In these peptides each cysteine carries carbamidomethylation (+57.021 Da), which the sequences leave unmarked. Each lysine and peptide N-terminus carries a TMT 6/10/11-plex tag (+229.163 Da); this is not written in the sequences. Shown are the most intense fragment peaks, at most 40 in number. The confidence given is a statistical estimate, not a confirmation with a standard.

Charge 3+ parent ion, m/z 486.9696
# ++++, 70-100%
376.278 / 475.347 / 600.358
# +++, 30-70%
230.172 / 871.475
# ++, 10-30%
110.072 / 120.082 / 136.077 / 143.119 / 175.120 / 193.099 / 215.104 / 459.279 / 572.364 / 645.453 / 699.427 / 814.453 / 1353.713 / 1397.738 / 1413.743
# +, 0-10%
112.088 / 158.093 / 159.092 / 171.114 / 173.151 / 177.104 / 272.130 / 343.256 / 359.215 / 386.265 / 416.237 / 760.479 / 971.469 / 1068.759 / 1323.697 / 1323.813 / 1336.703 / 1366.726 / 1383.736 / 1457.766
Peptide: EGAIVN[Deamidated]GIVK
Conf.: 0.99
PTMs: deamidation on N6 | Formula: C60[13C]8H117N13[15N]2O19 | Monoisotopic mass: 1457.8859 Da | Error: +0.7 ppm | Matched intensity: 67% | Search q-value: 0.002 | Protein: 30S ribosomal protein S1 (rpsA, Q0KDH6) | Organism: Cupriavidus necator | Residues whose order the peaks leave open: A3-I4
Peaks accounted for:
ion	m/z
y2	475.35
y1	376.28
b4	600.36
whole tag	230.17
b7	871.48
b6	814.45
int GI-CO	143.12
a4	572.36
a3	459.28
y4	645.45
b5	699.43
int VN[Deamidated]	215.10
b2	416.24
y5	760.48
int GI	171.11
b1	359.22

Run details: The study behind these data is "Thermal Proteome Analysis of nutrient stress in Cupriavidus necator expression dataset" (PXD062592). Derived from Cupriavidus necator H16. The sample: strain: H16; material: cells. Digest: trypsin. Mass spectrometer: Q Exactive. Multiply charged fragments may be listed at their singly charged m/z, since the data were charge-deconvoluted.